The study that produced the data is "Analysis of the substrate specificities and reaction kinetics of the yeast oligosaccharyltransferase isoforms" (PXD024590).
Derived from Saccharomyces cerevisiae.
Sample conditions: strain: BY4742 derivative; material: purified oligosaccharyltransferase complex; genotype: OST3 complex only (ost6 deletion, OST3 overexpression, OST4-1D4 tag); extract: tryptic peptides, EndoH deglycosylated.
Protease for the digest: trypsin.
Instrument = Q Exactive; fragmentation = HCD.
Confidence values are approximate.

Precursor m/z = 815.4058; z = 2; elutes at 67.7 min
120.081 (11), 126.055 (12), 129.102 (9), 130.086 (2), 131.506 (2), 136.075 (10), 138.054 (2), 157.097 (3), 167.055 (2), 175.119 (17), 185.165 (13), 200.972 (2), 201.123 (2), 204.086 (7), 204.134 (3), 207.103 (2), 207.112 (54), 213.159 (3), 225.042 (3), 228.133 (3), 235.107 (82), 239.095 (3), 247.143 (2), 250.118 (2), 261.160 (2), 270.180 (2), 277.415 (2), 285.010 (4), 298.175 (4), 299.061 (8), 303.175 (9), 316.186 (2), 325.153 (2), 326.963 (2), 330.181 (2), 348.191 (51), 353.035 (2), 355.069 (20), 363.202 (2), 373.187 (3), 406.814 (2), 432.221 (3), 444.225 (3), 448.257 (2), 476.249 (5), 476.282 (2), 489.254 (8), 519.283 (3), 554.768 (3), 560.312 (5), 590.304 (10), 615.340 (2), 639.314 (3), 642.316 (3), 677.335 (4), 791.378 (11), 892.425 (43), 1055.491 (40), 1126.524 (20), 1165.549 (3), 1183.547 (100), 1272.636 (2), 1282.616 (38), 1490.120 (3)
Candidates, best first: {"SFIVGAYTNSTWQR": "99%"}
PTMs: none; Calculated monoisotopic mass: 1628.7947 Da; Intensity explained: 80%; Bonds covered: 12 of 13; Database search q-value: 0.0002; Taxon: Saccharomyces cerevisiae; Measured neutral mass: 1628.797 Da
Fragment matches:
ion	m/z
F immonium	120.081
int VG-CO	129.102
Y immonium	136.075
int VG	157.097
y_1	175.119
int IV-CO	185.165
a_2	207.112
int IV	213.159
int VGA	228.133
b_2	235.107
int FI	261.160
int IVG	270.180
y_2	303.175
b_3-H2O	330.181
b_3	348.191
y_3	489.254
y_4	590.304
y_5	677.335
y_6	791.378
y_7	892.425
y_8	1055.491
y_9	1126.524
y_10	1183.547
y_11	1282.616